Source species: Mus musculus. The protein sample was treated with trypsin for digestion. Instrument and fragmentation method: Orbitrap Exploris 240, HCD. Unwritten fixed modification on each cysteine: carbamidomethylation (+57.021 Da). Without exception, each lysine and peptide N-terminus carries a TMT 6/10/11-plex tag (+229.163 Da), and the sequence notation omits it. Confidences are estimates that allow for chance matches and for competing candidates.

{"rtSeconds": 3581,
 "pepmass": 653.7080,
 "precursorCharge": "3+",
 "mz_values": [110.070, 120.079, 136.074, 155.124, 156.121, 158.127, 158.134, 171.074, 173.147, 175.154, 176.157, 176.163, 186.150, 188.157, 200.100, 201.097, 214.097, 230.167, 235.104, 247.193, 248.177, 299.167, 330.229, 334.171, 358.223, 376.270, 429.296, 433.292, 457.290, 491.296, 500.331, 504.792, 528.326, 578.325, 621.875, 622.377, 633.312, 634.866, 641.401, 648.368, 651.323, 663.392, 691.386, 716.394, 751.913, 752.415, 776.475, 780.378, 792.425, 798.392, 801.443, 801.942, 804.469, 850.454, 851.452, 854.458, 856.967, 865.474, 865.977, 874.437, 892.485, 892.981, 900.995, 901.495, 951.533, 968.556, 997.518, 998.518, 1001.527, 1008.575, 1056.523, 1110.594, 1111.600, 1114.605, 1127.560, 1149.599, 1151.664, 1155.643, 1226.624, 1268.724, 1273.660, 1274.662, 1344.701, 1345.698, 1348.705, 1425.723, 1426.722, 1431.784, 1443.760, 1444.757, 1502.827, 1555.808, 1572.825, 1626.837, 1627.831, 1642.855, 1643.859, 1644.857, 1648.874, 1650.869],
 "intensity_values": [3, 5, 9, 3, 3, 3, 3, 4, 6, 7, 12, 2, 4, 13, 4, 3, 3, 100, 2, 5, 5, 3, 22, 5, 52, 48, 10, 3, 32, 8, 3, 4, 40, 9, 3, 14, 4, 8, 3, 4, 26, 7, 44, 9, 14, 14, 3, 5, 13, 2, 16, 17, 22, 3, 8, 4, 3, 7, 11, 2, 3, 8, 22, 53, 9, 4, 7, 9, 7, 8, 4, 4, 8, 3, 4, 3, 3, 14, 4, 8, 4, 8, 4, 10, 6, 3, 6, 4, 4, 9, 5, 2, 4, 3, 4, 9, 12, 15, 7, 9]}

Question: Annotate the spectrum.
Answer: 376.27 = y1 | 491.30 = y2 | 651.32 = y3 | 1008.58 = y4 | 504.79 = y4²⁺ | 1155.64 = y5 | 578.33 = y5²⁺ | 1268.72 = y6 | 634.87 = y6²⁺ | 1431.78 = y7 | 716.39 = y7²⁺ | 1502.83 = y8 | 751.91 = y8²⁺ | 801.44 = y9²⁺ | 358.22 = b1 | 457.29 = b2 | 528.33 = b3 | 691.39 = b4 | 804.47 = b5 | 951.53 = b6 | 792.43 = b9²⁺ | 633.31 = y3-H2O | 330.23 = a1 | 429.30 = a2 | 500.33 = a3 | 663.39 = a4 | 776.48 = a5 | 235.10 = internal-AY | 334.17 = internal-VAY | 780.38 = internal-FKCD | 120.08 = immonium F | 136.07 = immonium Y | 230.17 = cleaved tag | 752.42 = y8²⁺ 13C | 801.94 = y9²⁺ 13C

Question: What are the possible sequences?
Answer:
1. QVAYIFKCDK (0.99)